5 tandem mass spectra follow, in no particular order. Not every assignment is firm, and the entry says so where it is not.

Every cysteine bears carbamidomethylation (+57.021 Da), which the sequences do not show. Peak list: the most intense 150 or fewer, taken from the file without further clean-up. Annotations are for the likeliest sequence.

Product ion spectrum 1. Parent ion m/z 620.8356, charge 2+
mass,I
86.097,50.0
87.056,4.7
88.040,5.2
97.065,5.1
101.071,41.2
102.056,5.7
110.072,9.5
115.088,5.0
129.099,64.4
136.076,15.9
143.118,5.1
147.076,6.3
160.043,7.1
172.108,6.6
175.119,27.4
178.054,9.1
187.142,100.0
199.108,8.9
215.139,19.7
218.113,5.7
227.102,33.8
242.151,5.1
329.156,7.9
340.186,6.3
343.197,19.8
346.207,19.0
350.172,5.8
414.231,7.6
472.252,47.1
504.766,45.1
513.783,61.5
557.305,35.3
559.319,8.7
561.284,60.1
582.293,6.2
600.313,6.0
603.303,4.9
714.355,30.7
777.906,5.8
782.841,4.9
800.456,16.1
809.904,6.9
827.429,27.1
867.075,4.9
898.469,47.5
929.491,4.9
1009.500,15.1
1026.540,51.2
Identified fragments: 175.12 -> y1 +R, 1026.54 -> y8, 215.14 -> b2 +TL, 559.32 -> b5 +KSE, 929.49 -> b8 +QEL, 1009.50 -> y8-NH3, 504.77 -> y8-H2O(2+), 187.14 -> a2, 86.10 -> L/I immonium, 101.07 -> Q immonium, 102.06 -> E immonium, 110.07 -> H immonium
Best match: TLKSEQELHR [35%]; alternatively none of these [65%]

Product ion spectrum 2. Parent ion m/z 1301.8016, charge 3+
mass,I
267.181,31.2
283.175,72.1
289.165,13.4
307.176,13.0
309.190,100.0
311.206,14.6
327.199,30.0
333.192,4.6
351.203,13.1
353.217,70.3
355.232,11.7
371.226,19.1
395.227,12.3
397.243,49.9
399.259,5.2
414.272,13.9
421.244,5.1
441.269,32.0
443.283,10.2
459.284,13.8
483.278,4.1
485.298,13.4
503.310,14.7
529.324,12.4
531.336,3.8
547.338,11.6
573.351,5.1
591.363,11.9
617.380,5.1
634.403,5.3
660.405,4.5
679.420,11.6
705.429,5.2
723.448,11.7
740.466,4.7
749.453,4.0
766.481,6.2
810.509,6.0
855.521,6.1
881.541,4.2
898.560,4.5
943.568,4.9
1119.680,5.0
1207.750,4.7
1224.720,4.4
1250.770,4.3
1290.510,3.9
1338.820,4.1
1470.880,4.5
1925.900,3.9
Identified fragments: nothing assigned
Best match: no confident match

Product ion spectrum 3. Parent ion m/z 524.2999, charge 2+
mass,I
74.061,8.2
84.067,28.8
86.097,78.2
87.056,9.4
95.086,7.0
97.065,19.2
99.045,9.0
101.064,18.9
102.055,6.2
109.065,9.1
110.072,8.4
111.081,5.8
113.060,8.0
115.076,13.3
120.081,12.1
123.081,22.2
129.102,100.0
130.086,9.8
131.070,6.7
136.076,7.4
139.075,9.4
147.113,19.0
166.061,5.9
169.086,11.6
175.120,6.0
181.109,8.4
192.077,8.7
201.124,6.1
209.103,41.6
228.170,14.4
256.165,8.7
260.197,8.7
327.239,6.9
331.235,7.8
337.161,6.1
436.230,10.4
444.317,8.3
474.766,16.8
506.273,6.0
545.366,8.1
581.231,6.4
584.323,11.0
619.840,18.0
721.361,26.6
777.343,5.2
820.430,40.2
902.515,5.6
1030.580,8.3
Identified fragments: nothing assigned
Best match: unknown

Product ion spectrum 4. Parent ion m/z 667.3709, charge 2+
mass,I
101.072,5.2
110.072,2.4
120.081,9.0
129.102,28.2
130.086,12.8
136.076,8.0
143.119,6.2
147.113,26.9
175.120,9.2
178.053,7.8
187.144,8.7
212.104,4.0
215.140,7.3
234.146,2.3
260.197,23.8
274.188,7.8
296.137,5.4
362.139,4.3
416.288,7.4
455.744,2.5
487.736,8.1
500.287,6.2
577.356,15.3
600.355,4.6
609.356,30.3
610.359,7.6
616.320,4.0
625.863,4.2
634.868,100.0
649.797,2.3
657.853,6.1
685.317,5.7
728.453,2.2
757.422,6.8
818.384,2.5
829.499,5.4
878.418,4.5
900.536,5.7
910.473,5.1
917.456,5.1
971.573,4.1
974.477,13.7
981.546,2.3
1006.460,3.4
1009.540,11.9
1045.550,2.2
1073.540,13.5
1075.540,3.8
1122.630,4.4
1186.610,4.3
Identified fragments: nothing assigned
Best match: unknown

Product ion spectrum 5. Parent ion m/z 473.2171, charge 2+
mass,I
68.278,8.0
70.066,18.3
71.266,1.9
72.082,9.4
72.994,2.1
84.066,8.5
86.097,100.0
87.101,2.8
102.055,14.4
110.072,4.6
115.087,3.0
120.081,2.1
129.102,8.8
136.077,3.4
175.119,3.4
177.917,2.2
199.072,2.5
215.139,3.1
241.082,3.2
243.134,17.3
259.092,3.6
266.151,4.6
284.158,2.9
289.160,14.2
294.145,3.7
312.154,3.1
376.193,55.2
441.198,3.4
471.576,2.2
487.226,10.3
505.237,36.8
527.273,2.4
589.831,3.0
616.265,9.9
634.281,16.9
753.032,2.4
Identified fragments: nothing assigned
Best match: no reliable match

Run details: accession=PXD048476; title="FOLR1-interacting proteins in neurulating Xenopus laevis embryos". The material is from Xenopus laevis. Enzyme: trypsin. Instrument: Q Exactive.